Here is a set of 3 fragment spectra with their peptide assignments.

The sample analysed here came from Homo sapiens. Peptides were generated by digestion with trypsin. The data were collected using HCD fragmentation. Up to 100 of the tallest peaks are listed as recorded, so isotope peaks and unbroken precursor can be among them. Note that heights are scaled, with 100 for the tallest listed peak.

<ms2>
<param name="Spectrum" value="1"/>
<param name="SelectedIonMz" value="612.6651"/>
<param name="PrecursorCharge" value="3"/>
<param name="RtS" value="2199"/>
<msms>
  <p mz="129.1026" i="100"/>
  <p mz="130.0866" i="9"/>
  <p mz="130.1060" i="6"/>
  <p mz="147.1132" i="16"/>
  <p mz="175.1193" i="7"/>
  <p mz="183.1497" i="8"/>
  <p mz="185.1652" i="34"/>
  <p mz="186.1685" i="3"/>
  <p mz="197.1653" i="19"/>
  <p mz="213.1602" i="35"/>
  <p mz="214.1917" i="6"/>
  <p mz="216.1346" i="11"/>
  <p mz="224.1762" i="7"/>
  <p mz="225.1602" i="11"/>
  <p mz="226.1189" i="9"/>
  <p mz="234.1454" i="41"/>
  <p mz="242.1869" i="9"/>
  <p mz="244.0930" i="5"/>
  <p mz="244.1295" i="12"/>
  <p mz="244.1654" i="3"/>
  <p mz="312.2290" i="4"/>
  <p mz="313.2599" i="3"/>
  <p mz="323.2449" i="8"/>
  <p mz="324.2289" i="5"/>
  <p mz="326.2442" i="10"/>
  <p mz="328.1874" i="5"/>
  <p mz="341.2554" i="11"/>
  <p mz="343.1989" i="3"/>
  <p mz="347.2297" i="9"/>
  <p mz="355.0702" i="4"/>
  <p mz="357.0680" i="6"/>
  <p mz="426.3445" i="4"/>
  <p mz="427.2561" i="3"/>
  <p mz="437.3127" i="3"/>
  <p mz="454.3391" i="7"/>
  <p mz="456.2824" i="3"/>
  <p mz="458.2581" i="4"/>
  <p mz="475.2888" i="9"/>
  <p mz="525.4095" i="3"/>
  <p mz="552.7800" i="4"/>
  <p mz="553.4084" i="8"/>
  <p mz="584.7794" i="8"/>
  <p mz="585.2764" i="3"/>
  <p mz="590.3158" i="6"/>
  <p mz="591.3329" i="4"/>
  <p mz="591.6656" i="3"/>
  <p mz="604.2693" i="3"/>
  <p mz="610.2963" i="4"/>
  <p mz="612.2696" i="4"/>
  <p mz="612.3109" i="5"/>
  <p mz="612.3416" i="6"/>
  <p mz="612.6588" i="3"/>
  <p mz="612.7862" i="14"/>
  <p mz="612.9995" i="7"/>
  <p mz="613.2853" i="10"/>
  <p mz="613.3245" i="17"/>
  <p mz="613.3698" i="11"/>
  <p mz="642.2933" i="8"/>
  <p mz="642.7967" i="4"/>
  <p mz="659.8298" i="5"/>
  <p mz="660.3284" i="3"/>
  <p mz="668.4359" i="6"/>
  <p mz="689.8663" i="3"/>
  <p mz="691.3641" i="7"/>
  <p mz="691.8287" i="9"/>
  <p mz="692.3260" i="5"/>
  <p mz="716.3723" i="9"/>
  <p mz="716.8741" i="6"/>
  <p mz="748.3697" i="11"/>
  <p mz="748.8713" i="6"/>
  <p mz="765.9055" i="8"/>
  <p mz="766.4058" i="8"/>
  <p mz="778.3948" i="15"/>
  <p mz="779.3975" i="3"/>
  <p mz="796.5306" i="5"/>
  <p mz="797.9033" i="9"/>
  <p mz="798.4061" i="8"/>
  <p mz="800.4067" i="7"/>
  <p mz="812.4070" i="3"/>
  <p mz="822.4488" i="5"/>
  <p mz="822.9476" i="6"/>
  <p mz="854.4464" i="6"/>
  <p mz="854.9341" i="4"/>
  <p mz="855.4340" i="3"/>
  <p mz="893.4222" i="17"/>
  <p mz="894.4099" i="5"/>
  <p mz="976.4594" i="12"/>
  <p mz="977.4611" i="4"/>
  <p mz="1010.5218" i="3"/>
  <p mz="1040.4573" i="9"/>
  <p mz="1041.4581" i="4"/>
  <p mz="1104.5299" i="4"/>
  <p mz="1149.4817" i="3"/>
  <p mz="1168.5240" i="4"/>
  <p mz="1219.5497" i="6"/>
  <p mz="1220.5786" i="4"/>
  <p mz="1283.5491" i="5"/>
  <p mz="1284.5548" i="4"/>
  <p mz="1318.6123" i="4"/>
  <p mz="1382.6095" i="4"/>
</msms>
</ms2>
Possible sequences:
* KLVLVDKM(+15.99)DSTDQISK (firm, 99%)
Peak assignments:
  129.10 y1-H2O+
  130.09 y1-NH3+
  130.11 y1-H2O+ 13C
  147.11 y1+
  185.17 internal LV-CO
  186.17 internal LV-CO 13C
  213.16 internal LV
  214.19 a2+
  216.13 y2-H2O+
  224.18 b2-H2O+
  225.16 b2-NH3+
  234.15 y2+
  242.19 b2+
  244.09 internal DQ
  244.13 internal DK
  312.23 internal VLV
  313.26 a3+
  323.24 b3-H2O+
  324.23 b3-NH3+
  326.24 internal LVL
  328.19 internal LVD
  341.26 b3+
  343.20 internal VDK
  347.23 y3+
  426.34 a4+
  427.26 internal VLVD
  437.31 b4-NH3+
  454.34 b4+
  456.28 internal LVDK
  458.26 y4-NH3+
  475.29 y4+
  525.41 a5+
  552.78 y10-CH4SO++
  553.41 b5+
  584.78 y10++
  585.28 y10++ 13C
  590.32 y5+
  591.33 precursor-CH4SO+++
  591.67 precursor-CH4SO+++ 13C
  610.30 y11-CH4SO++
  642.29 y11++
  642.80 y11++ 13C
  659.83 y12-CH4SO++
  660.33 y12-CH4SO++ 13C
  668.44 b6+
  691.36 y6+
  691.83 y12++
  692.33 y12++ 13C
  716.37 y13-CH4SO++
  716.87 y13-CH4SO++ 13C
  748.37 y13++
  748.87 y13++ 13C
  765.91 y14-CH4SO++
  766.41 y14-CH4SO++ 13C
  778.39 y7+
  779.40 y7+ 13C
  796.53 b7+
  797.90 y14++
  798.41 y14++ 13C
  822.45 y15-CH4SO++
  822.95 y15-CH4SO++ 13C
  854.45 y15++
  893.42 y8+
  976.46 y9-CH4SO+
  977.46 y9-CH4SO+ 13C
  1040.46 y9+
  1041.46 y9+ 13C

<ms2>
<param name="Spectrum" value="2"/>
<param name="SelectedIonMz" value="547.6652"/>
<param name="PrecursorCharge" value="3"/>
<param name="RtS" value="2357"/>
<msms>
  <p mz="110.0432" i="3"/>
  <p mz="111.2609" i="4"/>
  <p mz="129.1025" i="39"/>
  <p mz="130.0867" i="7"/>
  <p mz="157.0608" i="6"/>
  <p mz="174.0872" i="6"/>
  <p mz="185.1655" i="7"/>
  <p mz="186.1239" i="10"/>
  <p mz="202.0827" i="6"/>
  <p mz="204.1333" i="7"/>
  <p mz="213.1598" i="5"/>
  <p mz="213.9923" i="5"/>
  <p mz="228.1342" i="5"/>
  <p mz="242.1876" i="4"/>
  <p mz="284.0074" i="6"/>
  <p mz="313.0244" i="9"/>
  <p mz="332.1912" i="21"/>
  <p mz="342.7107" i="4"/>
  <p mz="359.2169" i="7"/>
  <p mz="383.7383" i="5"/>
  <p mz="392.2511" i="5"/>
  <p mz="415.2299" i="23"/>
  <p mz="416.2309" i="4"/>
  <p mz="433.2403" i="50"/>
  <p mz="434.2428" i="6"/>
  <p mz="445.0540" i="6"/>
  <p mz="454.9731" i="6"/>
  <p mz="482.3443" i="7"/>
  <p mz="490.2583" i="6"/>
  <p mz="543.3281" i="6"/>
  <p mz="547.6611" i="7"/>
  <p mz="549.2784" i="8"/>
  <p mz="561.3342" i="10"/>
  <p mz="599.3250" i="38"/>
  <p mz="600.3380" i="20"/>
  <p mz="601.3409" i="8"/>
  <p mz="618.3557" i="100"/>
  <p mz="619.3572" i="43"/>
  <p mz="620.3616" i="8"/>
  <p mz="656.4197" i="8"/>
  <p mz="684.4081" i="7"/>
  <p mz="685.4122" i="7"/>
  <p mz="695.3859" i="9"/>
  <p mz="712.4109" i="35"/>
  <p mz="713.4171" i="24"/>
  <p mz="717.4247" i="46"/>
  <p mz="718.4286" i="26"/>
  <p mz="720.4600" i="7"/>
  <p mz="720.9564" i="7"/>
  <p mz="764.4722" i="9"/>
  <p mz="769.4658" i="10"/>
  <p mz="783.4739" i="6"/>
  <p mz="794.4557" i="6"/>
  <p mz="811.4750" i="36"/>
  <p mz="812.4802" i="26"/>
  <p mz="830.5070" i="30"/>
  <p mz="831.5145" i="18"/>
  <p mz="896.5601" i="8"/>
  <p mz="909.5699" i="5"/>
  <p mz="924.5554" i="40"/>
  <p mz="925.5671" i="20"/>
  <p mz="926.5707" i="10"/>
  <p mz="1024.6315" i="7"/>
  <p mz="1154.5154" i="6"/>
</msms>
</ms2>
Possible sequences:
* NSQLRIVLVGKTGAGK (firm, 99%)
Peak assignments:
  129.10 y1-H2O+
  130.09 y1-NH3+
  174.09 a2+
  185.17 internal IV-CO
  186.12 y2-H2O+
  202.08 b2+
  204.13 y2+
  213.16 internal IV
  332.19 y4+
  359.22 y8++
  415.23 y5-H2O+
  416.23 y5-H2O+ 13C
  433.24 y5+
  434.24 y5+ 13C
  482.34 internal LRIV
  543.33 y6-H2O+
  547.66 precursor+++
  561.33 y6+
  599.33 b5+
  600.34 y7-H2O+
  601.34 y7-H2O+ 13C
  618.36 y7+
  619.36 y7+ 13C
  620.36 y7+ 13C2
  656.42 y13++
  695.39 b6-NH3+
  712.41 b6+
  713.42 b6+ 13C
  717.42 y8+
  718.43 y8+ 13C
  720.46 y14++
  720.96 y14++ 13C
  794.46 b7-NH3+
  811.48 b7+
  812.48 b7+ 13C
  830.51 y9+
  831.51 y9+ 13C
  896.56 a8+
  924.56 b8+

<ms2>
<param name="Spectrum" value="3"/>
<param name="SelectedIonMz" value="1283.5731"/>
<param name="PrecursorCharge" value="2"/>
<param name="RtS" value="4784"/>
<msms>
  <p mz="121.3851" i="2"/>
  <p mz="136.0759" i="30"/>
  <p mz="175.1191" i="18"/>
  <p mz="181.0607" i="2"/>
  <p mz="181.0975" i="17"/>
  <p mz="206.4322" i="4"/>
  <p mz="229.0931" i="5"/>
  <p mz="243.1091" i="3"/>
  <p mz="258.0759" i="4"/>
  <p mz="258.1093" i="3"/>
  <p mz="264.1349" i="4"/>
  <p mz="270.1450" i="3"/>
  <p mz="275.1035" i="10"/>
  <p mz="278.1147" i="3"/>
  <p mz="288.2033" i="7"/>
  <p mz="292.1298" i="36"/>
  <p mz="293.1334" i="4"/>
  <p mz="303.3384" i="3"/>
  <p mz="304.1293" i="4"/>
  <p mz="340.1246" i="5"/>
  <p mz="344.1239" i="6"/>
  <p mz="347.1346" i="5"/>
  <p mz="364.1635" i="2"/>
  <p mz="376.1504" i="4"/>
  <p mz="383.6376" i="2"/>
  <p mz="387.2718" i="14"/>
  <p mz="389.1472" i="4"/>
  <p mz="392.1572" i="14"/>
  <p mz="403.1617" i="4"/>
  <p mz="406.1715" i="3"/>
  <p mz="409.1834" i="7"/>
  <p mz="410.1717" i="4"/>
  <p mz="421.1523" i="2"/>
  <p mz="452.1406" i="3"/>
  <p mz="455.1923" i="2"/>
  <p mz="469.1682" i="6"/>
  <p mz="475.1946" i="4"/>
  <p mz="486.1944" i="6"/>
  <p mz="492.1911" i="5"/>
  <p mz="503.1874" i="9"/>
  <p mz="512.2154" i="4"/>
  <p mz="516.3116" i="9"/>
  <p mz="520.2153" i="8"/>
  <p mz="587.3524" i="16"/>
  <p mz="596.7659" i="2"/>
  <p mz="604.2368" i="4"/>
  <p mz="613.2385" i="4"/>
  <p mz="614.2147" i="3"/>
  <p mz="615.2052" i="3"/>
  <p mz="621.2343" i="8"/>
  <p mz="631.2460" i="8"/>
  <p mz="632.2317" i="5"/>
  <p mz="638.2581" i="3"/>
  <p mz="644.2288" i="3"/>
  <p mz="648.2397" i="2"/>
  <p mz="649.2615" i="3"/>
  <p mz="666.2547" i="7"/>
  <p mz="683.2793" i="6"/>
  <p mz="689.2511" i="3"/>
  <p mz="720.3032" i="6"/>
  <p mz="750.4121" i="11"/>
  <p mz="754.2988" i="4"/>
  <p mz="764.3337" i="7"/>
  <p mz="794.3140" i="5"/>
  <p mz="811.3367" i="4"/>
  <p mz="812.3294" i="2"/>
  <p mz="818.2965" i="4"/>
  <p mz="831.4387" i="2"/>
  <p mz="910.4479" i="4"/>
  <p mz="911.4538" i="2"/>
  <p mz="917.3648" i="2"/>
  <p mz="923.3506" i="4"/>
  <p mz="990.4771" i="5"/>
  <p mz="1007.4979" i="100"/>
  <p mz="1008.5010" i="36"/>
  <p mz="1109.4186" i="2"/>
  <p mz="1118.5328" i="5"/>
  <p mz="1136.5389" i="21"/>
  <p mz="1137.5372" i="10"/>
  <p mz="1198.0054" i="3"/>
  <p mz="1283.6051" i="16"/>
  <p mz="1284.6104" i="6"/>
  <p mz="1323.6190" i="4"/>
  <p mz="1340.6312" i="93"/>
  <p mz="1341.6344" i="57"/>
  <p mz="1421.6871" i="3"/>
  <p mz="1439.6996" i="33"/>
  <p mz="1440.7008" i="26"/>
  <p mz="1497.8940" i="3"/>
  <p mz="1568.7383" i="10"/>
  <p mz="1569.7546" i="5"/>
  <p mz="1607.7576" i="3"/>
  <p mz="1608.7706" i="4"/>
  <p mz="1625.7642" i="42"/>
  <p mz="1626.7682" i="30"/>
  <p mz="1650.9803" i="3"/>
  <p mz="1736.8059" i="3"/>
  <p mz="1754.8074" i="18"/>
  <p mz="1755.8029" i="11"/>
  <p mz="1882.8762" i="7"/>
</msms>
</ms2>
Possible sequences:
* YQYGGNQEGEVGFEPC(+57.02)YAEVLR isolated at M+1 (good, 90%)
Peak assignments:
  136.08 Imm-Y
  175.12 y1+
  229.09 internal GGN
  243.11 internal NQ
  258.11 internal QE
  264.13 a2+
  275.10 b2-NH3+
  278.11 internal YGG
  288.20 y2+
  292.13 b2+
  293.13 b2+ 13C
  387.27 y3+
  392.16 internal YGGN
  406.17 internal QYGG
  421.15 internal PC(+57.02)Y
  455.19 b3+
  492.19 internal PC(+57.02)YA
  512.22 b4+
  516.31 y4+
  587.35 y5+
  621.23 internal PC(+57.02)YAE
  666.25 b6-NH3+
  683.28 b6+
  720.30 internal PC(+57.02)YAEV
  750.41 y6+
  794.31 b7-NH3+
  811.34 b7+
  910.45 y7+
  911.45 y7+ 13C
  923.35 b8-NH3+
  990.48 y8-NH3+
  1007.50 y8+
  1008.50 y8+ 13C
  1109.42 b10-NH3+
  1118.53 y9-H2O+
  1136.54 y9+
  1137.54 y9+ 13C
  1340.63 y11+
  1341.63 y11+ 13C
  1421.69 y12-H2O+
  1439.70 y12+
  1440.70 y12+ 13C
  1568.74 y13+
  1569.75 y13+ 13C
  1607.76 y14-H2O+
  1608.77 y14-H2O+ 13C
  1625.76 y14+
  1626.77 y14+ 13C
  1736.81 y15-H2O+
  1754.81 y15+
  1755.80 y15+ 13C
  1882.88 y16+